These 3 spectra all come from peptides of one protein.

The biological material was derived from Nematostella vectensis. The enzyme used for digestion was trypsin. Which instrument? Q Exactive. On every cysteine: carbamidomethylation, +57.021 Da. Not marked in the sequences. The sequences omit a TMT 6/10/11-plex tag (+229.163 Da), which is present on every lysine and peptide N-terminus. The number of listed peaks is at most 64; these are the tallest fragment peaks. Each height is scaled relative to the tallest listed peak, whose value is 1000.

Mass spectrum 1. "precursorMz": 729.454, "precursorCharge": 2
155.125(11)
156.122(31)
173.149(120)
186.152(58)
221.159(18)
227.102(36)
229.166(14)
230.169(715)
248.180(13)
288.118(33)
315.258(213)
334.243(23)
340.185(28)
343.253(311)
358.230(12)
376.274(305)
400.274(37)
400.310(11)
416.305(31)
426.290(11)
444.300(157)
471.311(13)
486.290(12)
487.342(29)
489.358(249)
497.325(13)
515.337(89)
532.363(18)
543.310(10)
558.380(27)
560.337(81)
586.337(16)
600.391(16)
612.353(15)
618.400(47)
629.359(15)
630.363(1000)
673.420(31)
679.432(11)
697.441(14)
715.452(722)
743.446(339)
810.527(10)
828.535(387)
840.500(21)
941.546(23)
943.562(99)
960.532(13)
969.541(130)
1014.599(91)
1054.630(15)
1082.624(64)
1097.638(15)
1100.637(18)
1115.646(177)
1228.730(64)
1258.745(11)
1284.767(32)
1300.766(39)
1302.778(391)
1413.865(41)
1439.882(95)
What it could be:
1. LTADLPELK (99%)
Peaks accounted for:
227.10: int(PE)
230.17: whole tag
288.12: int(TAD)
315.26: a1
340.19: int(LPE)
343.25: b1
358.23: y4²⁺
376.27: y1
416.31: a2
426.29: b2-H2O
444.30: b2
487.34: a3
489.36: y2
497.33: b3-H2O
515.34: b3
600.39: y3-H2O
612.35: b4-H2O
618.40: y3
630.36: b4
697.44: y4-H2O
715.45: y4
743.45: b5
810.53: y5-H2O
828.54: y5
840.50: b6
941.55: a7
943.56: y6
969.54: b7
1014.60: y7
1054.63: a8
1082.62: b8
1097.64: y8-H2O
1115.65: y8

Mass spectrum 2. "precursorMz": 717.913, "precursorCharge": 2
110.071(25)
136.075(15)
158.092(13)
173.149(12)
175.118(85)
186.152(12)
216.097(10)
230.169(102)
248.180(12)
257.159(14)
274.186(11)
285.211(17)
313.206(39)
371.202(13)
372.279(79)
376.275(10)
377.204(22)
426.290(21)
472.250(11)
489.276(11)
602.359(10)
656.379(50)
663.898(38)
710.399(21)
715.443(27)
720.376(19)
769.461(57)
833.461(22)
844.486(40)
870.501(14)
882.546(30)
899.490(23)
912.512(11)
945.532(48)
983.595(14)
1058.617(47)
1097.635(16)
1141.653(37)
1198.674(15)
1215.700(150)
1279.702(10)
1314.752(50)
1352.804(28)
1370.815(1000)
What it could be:
1. M[Oxidation]ITEIITNVR (99%)
Peaks accounted for:
158.09: y1-NH3
175.12: y1
230.17: whole tag
257.16: y2-NH3
274.19: y2
371.20: y3-NH3
377.20: b1
426.29: b2-CH4SO
472.25: y4-NH3
489.28: y4
602.36: y5
656.38: b4-CH4SO
715.44: y6
720.38: b4
769.46: b5-CH4SO
833.46: b5
844.49: y7
882.55: b6-CH4SO
945.53: y8
983.60: b7-CH4SO
1058.62: y9
1097.64: b8-CH4SO

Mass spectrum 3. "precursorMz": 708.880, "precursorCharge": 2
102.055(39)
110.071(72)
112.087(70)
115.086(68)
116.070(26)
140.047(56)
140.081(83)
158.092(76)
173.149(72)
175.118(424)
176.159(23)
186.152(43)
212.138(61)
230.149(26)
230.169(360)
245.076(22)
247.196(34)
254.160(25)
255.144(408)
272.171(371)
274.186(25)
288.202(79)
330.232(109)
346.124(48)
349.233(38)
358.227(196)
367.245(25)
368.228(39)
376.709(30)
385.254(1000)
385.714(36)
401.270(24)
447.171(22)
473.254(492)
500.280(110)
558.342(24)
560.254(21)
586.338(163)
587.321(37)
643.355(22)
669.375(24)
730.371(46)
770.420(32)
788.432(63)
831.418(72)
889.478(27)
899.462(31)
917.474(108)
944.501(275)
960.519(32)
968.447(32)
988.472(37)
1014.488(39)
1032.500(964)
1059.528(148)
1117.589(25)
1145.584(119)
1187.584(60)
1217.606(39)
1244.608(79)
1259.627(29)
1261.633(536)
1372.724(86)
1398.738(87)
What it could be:
1. QDLTTEDIPR (99%)
Peaks accounted for:
102.06: imm E
112.09: imm R-NH3
158.09: y1-NH3
175.12: y1
230.17: whole tag
245.08: int(ED)
254.16: y2-H2O
255.14: y2-NH3
272.17: y2
330.23: a1
346.12: int(TED)
358.23: b1
367.25: y3-H2O
368.23: y3-NH3
385.25: y3
447.17: int(TTED)
473.25: b2
500.28: y4
558.34: a3
586.34: b3
669.38: b4-H2O
730.37: y6
770.42: b5-H2O
788.43: b5
831.42: y7
889.48: a6
899.46: b6-H2O
917.47: b6
944.50: y8
1014.49: b7-H2O
1032.50: b7
1059.53: y9
1117.59: a8
1145.58: b8

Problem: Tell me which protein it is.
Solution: Vitellogenin (NEMVEDRAFT_v1g205229, A7S177).

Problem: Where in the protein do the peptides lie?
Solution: QDLTTEDIPR (394-403), MITEIITNVR (404-413), LTADLPELK (1184-1192).

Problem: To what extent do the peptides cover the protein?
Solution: 29 of the 1488 residues, or 2%.